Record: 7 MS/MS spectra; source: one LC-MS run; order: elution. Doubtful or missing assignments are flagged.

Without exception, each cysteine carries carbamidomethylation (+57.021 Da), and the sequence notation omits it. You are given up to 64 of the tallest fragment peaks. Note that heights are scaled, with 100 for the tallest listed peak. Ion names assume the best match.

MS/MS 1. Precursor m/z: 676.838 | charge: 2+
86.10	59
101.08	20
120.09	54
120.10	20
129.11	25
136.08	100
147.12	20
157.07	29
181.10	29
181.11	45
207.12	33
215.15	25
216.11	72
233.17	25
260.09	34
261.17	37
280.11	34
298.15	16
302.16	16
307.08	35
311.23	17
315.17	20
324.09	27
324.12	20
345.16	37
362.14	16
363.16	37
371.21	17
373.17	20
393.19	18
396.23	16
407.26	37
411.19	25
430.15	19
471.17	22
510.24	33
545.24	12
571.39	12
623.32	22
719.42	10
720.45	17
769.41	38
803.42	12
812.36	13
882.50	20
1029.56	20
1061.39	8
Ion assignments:
407.26  y3
471.17  b3
769.41  y6
882.50  y7
Top hit: YCFLFSQFLK, probability 0.90

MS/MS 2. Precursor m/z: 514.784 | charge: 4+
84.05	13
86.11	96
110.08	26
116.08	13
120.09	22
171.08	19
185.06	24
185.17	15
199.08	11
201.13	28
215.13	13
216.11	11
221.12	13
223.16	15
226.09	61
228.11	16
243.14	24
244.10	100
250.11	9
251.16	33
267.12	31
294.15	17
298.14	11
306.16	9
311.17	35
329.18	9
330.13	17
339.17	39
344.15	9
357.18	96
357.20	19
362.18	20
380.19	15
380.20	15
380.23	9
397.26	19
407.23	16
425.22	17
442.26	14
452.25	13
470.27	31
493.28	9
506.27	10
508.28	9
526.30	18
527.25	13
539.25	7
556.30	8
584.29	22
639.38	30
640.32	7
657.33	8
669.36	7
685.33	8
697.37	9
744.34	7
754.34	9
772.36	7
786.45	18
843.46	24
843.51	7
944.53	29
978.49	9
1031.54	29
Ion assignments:
329.18  a3
330.13  internal VDD
339.17  b3-H2O
344.15  internal DDL
357.18  b3
380.23  y3-NH3
452.25  b4-H2O
470.27  b4
493.28  internal LEHI
508.28  y4-H2O
526.30  y4
639.38  y5
786.45  y6
843.46  y7
944.53  y8
1031.54  y9
Top hit: ENIIIVDDLSTGFLEHIK, probability 0.45; alternatively ENIIIVDDLSTGFLEHLK, probability 0.45

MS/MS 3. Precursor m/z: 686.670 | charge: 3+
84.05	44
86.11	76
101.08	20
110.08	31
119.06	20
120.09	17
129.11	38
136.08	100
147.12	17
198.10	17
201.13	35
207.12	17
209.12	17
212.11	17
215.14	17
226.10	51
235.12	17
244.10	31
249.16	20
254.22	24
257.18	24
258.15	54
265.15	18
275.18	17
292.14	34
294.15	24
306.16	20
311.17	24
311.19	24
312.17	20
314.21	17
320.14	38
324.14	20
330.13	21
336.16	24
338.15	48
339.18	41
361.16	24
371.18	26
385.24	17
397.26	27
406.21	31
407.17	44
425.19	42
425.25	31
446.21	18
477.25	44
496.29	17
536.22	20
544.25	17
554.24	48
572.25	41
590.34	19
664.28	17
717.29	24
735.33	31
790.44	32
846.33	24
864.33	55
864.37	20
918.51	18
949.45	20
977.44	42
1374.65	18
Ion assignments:
406.21  y3
407.17  b4-H2O
477.25  y4
544.25  a5
554.24  b5-H2O
572.25  b5
590.34  y5
717.29  b6-H2O
790.44  y7
846.33  b7-H2O
918.51  y8
977.44  b8
Top hit: EAHSFYELYQSLIAMQK, probability 0.90

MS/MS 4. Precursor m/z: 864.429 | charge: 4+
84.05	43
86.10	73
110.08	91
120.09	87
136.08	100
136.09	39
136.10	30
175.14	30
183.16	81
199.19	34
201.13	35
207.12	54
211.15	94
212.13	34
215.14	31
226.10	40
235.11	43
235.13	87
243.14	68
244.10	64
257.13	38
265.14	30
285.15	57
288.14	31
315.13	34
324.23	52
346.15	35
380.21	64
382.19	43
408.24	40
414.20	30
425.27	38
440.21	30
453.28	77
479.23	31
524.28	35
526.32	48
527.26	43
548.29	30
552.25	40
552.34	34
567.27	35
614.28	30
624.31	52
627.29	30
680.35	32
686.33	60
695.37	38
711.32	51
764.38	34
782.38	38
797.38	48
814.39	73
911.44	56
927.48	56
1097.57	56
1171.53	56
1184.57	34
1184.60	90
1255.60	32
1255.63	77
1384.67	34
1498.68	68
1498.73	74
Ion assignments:
288.14  b3-H2O
548.29  b5-H2O
764.38  b7-H2O
782.38  b7
911.44  b8-H2O
1171.53  b10
1498.73  y13
Top hit: APHFLESFQNYAPLLEVNETSGLLQCAHLR, probability 0.40; alternatively APHFLESFQNYAPLLEANEESGLLQCAHLR, probability 0.20

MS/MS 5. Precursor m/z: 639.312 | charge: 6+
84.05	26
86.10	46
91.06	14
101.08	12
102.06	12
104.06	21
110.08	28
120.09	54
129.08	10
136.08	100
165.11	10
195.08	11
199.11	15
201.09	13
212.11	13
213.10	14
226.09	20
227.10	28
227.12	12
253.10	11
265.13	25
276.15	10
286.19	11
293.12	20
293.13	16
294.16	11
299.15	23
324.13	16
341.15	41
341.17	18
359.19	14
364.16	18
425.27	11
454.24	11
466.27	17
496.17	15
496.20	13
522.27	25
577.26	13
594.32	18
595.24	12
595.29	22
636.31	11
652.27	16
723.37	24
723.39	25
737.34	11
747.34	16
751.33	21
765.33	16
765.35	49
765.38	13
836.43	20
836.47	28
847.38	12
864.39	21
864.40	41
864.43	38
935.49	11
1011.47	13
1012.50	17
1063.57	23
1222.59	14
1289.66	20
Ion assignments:
286.19  y2-NH3
341.15  internal NPE
466.27  y7-H2O^2
522.27  b5
636.31  b6
723.37  y5
747.34  b7-H2O
765.35  b7
836.43  y14-H2O^2
836.47  y6
864.40  y21^3
864.43  b8
1011.47  b9
1222.59  b11-H2O
Top hit: IGVHDNEVFQTLYYEAMMTGQNPENLIEQYRK, probability 0.90

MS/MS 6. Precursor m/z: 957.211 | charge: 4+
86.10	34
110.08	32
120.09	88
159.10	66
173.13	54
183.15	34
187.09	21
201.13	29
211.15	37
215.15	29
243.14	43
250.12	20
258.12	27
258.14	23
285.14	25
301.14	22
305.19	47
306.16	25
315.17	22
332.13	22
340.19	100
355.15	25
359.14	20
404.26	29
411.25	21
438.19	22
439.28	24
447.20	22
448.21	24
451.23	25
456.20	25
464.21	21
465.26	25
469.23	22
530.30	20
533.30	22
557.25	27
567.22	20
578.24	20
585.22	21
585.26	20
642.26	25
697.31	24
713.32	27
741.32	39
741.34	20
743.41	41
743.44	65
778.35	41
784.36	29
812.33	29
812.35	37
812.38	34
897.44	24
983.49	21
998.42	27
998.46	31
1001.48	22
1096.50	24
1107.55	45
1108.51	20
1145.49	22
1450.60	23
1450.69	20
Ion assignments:
110.08  imm(H)
315.17  b3
404.26  y4
533.30  y5
743.44  y7
778.35  b6
1096.50  b9
1450.69  b13-H2O
Top hit: SINYYHFNGSLTAPPCTEGVAWFVIEEPLEVSAK, probability 0.60

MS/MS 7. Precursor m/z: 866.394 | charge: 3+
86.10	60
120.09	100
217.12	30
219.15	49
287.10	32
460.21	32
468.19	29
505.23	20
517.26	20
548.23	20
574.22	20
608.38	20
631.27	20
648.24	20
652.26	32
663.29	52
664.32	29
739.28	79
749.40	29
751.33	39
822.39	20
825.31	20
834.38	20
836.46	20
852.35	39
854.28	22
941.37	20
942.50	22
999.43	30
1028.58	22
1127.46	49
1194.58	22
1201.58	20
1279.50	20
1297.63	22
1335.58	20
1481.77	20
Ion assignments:
739.28  y6
751.33  b8
852.35  y7
999.43  y8
Top hit: FVAFGGDGASYDIGLQFISGCMER, probability 0.60

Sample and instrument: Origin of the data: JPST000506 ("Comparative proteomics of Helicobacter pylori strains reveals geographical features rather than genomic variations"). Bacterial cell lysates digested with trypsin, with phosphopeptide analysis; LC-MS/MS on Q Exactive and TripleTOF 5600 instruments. Sample conditions: organism: Helicobacter pylori. Digest: trypsin.